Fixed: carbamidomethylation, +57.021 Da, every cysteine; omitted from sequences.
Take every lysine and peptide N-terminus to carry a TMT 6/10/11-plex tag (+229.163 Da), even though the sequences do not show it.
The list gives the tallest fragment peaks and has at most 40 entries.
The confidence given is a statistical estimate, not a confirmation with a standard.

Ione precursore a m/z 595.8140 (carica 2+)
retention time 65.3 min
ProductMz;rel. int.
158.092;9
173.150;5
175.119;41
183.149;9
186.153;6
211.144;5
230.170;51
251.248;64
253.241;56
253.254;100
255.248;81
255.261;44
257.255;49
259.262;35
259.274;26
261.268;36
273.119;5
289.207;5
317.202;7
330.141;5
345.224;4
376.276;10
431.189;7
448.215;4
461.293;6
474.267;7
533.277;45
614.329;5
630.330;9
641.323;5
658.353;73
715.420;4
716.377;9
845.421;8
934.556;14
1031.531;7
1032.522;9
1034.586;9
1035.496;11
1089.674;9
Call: STDPITGDR 0.99
Modifications: only the fixed ones
Elemental formula: C46[13C]4H84N13[15N]O19
Mass error: -0.6 ppm
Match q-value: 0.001
Protein: Adenylate kinase (MGAL_10B092028, A0A8B6H7L7)
Residues: 393-401
Precursor neutral mass: 1189.613 Da
Residues whose order the peaks leave open: T2-D3, T6-D8
Peak labels: 158.09 (y1-17) | 175.12 (y1) | 230.17 (whole tag) | 273.12 (y2-17) | 289.21 (a1) | 317.20 (b1) | 330.14 (y3-17) | 431.19 (y4-17) | 448.22 (y4) | 533.28 (b3) | 630.33 (b4) | 641.32 (y6-17) | 658.35 (y6)

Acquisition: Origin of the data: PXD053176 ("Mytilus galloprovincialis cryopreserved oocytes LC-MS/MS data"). Sampled organism(s): Mytilus galloprovincialis. Conditions of this sample: material: oocytes; multiplexed conditions: seawater control, DMSO 1.5 M, ethylene glycol 1.5 M, each cryoprotectant with flash freezing or monitored slow freezing; fraction: 1. Cleaved with trypsin. Tandem mass spectra were obtained on LTQ Orbitrap Elite.